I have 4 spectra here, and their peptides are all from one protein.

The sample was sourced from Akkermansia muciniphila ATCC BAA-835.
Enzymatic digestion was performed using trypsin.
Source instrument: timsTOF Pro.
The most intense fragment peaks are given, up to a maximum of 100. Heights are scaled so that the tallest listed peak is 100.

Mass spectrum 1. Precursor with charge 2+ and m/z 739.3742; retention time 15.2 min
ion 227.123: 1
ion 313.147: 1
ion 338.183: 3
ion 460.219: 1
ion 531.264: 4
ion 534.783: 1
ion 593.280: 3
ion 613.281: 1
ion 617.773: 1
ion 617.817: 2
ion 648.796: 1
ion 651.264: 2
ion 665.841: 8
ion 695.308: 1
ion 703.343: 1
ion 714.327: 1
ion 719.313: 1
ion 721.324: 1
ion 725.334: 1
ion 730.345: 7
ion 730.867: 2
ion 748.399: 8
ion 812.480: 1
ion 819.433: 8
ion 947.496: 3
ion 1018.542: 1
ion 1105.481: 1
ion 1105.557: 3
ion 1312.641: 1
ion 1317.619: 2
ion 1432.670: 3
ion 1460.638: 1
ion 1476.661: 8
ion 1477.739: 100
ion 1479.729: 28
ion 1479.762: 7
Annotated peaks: 338.183 [y2] | 748.399 [y6] | 819.433 [y7] | 947.496 [y8] | 1018.542 [y9] | 1105.557 [y10] | 665.841 [y12(2+)] | 460.219 [b4] | 531.264 [b5] | 730.345 [b7] | 1312.641 [y12-18] | 730.867 [precursor-17(2+)] | 1477.739 [precursor]
Hits:
#1 FPQSAQAPLAEYR, probability 0.99

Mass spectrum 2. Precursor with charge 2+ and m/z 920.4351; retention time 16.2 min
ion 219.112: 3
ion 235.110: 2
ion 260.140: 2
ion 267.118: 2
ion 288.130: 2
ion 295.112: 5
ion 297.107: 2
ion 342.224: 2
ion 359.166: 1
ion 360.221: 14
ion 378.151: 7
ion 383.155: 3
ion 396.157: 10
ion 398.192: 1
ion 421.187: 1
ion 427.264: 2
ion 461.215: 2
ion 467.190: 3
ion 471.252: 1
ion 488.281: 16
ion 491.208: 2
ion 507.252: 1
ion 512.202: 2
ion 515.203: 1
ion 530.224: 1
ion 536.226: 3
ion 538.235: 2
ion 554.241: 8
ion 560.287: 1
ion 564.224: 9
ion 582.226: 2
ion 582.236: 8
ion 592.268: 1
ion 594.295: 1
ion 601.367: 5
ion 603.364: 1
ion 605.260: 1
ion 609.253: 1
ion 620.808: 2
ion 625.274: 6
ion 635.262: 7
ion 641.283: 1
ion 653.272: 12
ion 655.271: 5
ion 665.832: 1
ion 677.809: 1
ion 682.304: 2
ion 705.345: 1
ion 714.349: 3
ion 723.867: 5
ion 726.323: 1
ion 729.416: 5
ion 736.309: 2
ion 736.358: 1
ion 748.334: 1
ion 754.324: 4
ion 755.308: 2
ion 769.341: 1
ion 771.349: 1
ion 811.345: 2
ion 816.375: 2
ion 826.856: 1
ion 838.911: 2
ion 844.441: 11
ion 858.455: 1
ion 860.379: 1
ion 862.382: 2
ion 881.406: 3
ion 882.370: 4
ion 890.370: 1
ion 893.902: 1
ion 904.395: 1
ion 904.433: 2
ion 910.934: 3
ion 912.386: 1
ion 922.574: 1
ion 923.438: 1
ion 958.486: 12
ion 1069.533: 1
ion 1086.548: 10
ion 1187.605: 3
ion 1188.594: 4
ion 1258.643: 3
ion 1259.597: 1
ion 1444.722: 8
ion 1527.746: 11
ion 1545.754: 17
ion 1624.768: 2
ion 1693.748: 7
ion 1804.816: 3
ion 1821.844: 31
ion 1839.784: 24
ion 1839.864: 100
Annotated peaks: 360.221 [y3] | 488.281 [y4] | 601.367 [y5] | 729.416 [y6] | 844.441 [y7] | 958.486 [y8] | 1086.548 [y9] | 1187.605 [y10] | 594.295 [y10(2+)] | 1258.643 [y11] | 1444.722 [y12] | 1545.754 [y13] | 838.911 [y14(2+)] | 295.112 [b2] | 396.157 [b3] | 582.236 [b4] | 653.272 [b5] | 754.324 [b6] | 882.370 [b7] | 1693.748 [b14] | 471.252 [y4-17] | 1069.533 [y9-17] | 620.808 [y11-18(2+)] | 714.349 [y12-17(2+)] | 1527.746 [y13-18] | 378.151 [b3-18] | 564.224 [b4-18] | 635.262 [b5-18] | 736.309 [b6-18] | 267.118 [a2] | 554.241 [a4] | 625.274 [a5] | 726.323 [a6] | 1839.864 [precursor]
Hits:
#1 YMTWATQNDQLQNVK, probability 0.99

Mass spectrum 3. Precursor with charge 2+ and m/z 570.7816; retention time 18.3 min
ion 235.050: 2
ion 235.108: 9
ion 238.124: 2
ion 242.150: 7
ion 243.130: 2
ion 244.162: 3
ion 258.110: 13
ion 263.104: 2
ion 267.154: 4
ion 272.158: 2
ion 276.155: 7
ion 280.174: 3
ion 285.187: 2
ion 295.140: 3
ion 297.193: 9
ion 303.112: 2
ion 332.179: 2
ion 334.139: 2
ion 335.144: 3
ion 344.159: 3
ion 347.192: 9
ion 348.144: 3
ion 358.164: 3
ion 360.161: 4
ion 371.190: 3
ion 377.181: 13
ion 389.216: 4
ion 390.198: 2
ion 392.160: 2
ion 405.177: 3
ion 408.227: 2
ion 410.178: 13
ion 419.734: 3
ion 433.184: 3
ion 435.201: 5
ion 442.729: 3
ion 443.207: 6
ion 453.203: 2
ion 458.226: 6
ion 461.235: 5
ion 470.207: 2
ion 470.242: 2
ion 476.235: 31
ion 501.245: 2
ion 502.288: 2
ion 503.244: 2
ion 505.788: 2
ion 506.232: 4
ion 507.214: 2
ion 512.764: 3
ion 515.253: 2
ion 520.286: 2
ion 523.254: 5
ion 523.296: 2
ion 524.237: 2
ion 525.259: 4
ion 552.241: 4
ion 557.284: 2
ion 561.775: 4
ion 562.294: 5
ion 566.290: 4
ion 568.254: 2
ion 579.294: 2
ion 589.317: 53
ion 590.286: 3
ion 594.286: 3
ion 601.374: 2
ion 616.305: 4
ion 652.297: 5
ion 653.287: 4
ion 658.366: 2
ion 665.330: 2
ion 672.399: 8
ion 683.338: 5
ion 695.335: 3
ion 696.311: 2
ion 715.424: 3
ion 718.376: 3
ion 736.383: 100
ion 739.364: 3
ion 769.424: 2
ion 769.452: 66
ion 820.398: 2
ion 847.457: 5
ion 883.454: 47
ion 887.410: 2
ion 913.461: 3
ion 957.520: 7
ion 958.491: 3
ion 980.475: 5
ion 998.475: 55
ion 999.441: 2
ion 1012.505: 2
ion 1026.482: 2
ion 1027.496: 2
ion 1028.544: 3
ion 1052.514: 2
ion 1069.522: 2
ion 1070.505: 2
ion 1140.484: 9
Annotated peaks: 276.155 [y2] | 347.192 [y3] | 476.235 [y4] | 589.317 [y5] | 736.383 [y6] | 883.454 [y7] | 998.475 [y8] | 1069.522 [y9] | 258.110 [b3] | 405.177 [b4] | 552.241 [b5] | 665.330 [b6] | 458.226 [y4-18] | 718.376 [y6-18] | 980.475 [y8-18] | 377.181 [a4] | 561.775 [precursor-18(2+)] | 235.108 [internal-DF-28] | 263.104 [internal-DF] | 334.139 [internal-ADF] | 390.198 [internal-FLE] | 408.227 [internal-FFL] | 461.235 [internal-FLEA] | 523.254 [internal-DFFL]
Hits:
#1 AADFFLEAEK, probability 0.99
Apparently also in the isolation window: LAGMPAVIVDR, charge 2, m/z 571.32; its peaks: 242.150 [b3] | 389.216 [y3] | 470.242 [b5] | 672.399 [y6] | 769.452 [y7] | 957.520 [y9]

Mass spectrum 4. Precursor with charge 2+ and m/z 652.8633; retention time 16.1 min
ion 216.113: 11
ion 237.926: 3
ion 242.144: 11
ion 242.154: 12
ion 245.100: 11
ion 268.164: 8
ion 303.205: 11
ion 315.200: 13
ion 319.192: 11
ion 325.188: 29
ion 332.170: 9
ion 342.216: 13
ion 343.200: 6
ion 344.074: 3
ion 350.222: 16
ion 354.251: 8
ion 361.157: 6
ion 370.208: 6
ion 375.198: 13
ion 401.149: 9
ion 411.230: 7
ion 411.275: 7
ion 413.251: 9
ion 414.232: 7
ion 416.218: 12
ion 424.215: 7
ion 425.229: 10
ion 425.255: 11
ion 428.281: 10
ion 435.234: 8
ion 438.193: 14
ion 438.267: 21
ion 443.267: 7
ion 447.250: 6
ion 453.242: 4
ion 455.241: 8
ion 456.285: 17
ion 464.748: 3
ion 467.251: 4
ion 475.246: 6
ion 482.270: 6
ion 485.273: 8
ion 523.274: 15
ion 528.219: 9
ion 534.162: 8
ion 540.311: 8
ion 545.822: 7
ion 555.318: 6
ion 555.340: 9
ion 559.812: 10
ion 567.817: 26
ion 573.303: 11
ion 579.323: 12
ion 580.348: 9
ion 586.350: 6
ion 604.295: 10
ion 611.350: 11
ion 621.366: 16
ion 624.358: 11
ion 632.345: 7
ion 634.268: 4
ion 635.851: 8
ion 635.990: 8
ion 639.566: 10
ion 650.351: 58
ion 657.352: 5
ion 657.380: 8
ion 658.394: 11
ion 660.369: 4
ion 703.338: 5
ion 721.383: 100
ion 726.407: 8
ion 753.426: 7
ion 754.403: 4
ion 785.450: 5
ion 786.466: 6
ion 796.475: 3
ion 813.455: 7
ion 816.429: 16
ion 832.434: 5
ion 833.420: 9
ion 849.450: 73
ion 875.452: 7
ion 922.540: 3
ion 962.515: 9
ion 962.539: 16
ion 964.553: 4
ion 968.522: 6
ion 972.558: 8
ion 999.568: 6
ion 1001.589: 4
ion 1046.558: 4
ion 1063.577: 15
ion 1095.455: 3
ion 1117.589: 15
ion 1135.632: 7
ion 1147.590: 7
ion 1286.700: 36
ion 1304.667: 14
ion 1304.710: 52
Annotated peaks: 319.192 [y3] | 579.323 [y5] | 650.351 [y6] | 721.383 [y7] | 849.450 [y8] | 425.229 [y8(2+)] | 962.539 [y9] | 1063.577 [y10] | 567.817 [y11(2+)] | 624.358 [y12(2+)] | 242.154 [b3] | 343.200 [b4] | 456.285 [b5] | 726.407 [b8] | 632.345 [y6-18] | 785.450 [y8-64] | 832.434 [y8-17] | 416.218 [y8-18(2+)] | 1046.558 [y10-17] | 1117.589 [y11-17] | 325.188 [b4-18] | 438.267 [b5-18] | 922.540 [b10-64] | 968.522 [b10-18]
Hits:
#1 GIATLQAAM[Oxidation]LATK, probability 0.99

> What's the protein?
Tetratricopeptide TPR_2 repeat protein (Amuc_1240, B2URI0).

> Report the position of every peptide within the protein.
FPQSAQAPLAEYR (69-81), GIATLQAAMLATK (225-237), AADFFLEAEK (319-328), YMTWATQNDQLQNVK (623-637).

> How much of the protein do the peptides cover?
Out of 795 residues, 51; that is 6%.